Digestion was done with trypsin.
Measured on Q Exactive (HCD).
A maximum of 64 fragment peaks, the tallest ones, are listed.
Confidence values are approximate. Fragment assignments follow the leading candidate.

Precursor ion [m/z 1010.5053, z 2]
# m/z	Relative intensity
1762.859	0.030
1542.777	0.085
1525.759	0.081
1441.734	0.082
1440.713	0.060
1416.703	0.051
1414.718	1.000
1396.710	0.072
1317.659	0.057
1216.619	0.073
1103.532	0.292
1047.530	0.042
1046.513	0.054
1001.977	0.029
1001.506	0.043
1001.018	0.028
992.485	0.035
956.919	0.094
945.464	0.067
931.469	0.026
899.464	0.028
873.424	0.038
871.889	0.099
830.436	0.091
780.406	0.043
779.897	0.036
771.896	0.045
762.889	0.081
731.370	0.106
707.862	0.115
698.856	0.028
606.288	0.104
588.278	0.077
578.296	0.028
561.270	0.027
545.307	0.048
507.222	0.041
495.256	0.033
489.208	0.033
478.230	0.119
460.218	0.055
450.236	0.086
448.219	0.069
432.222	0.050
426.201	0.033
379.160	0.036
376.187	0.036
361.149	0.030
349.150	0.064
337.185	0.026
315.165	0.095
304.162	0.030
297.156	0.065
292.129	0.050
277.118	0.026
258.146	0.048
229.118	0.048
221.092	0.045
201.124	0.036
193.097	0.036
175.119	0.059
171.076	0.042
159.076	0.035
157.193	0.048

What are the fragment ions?
1414.718 → y13
1103.532 → y10
478.230 → b5
707.862 → y13²⁺
731.370 → y6
606.288 → b6
315.165 → b4
830.436 → y7
450.236 → a5
1542.777 → y14
1525.759 → y14-NH3
762.889 → y14-H2O²⁺
588.278 → b6-H2O
1216.619 → y11
1396.710 → y13-H2O
448.219 → internal VGYQ
945.464 → y8
297.156 → b4-H2O
349.150 → internal GYQ
175.119 → y1
1317.659 → y12
460.218 → b5-H2O
1046.513 → y9
292.129 → internal YQ
432.222 → y3
545.307 → y4
258.146 → b3
771.896 → y14²⁺
221.092 → internal GY
1001.506 → parent-H2O²⁺
1047.530 → y9+i
873.424 → y16-NH3²⁺
193.097 → internal GY-CO
159.076 → b2
1762.859 → y16
304.162 → y2
698.856 → y13-H2O²⁺
578.296 → a6
899.464 → b9-H2O
931.469 → y17²⁺

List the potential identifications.
SAVGYQPTLGTDVGELQER
Confidence in the match: 0.99

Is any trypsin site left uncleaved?
No missed sites.

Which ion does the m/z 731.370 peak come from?
m/z 731.370 is labelled y6, which refers to the last 6 residues (GELQER), charge 1+.

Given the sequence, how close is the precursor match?
Theoretical m/z = 1010.5027, thus error = +2.5 ppm.

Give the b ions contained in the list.
b2, b3, b4, b5 and b6.